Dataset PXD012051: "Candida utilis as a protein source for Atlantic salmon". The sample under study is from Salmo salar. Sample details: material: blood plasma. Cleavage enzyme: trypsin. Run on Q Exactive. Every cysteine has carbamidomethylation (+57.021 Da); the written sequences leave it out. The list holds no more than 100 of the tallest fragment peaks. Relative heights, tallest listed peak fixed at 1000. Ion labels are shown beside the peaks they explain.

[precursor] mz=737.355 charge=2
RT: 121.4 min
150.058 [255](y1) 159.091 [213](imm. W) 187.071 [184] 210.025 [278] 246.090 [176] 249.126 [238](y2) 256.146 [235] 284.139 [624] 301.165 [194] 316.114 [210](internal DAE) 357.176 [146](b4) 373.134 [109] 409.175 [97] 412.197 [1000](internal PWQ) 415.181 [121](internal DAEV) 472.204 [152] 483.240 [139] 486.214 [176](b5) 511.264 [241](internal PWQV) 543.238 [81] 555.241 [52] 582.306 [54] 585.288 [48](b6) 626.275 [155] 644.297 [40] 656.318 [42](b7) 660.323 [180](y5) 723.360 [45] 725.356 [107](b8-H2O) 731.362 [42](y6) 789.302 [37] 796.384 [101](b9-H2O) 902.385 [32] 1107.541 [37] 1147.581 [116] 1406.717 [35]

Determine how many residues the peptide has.
14 residues.

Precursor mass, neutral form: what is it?
1472.695 Da = 2 × (m/z − 1.00728).

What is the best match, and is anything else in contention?
GIDAEVASAPWQVM (very high, 99%)